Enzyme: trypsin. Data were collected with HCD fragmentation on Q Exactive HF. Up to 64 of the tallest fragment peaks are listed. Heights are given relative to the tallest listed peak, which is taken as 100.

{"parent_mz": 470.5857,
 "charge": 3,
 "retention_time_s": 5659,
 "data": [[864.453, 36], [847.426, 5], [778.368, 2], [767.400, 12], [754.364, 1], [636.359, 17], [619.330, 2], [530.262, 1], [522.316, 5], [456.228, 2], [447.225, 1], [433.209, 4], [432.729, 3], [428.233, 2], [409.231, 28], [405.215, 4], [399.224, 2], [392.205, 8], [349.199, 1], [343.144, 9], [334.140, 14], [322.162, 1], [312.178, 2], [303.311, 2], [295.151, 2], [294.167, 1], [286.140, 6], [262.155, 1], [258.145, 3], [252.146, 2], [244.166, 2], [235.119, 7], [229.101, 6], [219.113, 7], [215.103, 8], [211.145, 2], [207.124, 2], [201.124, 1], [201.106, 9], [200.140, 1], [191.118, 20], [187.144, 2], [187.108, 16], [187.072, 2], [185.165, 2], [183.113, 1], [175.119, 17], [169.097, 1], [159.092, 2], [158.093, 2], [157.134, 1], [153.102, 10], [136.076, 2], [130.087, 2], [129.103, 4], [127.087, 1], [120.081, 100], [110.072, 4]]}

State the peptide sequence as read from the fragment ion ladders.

Precursor m/z 470.5857, charge 3+, neutral mass 1408.735 Da.

From the C-terminus, the y series, with water plus one proton (19.018) as its origin:
y1 175.119: +156.101 = R
y2 312.178: +137.059 = H
y3 409.231: +97.053 = P
y4 522.316: +113.085 = L/I
y5 636.359: +114.043 = N
y6 767.400: +131.041 = M
y7 864.453: +97.053 = P
Subtracting the last y ion from MH+: 545.29 = a gap (residues unknown)

Beginning at a proton (1.007), read the b ions from the N-terminus:
b2 219.113: +218.106 = possibly A + F
b3 334.140: +115.027 = D
b4 433.209: +99.069 = V

Between the cleavages of b 433.209 and y 864.453, by the precursor mass: 113.09 = L/I

From these steps alone: [218.106]DVLPMNLPHR. L stands for leucine or isoleucine, which have the same mass.

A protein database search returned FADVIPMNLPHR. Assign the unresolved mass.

218.106 Da is FA, whose residues add up to 218.106.
Whole peptide: calculated 1408.729 Da, measured 1408.735.

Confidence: 0.99
Marked peaks: 120.08 [immonium F] | 864.45 [y7] | 409.23 [y3] | 191.12 [a2] | 175.12 [y1] | 636.36 [y5] | 187.11 [internal DV-28] | 334.14 [b3] | 767.40 [y6] | 343.14 [internal PMN] | 201.11 [internal PM-28] | 215.10 [internal DV] | 392.21 [y3-17] | 219.11 [b2] | 235.12 [internal PH] | 286.14 [internal ADV] | 229.10 [internal PM] | 522.32 [y4] | 847.43 [y7-17] | 110.07 [immonium H] | 405.22 [a4] | 433.21 [b4] | 432.73 [y7^2] | 312.18 [y2] | 456.23 [internal IPMN] | 207.12 [internal PH-28] | 158.09 [y1-17] | 619.33 [y5-17] | 187.07 [internal AD] | 211.15 [internal IP] | 295.15 [y2-17] | 399.22 [internal ADVI] | 294.17 [y2-18]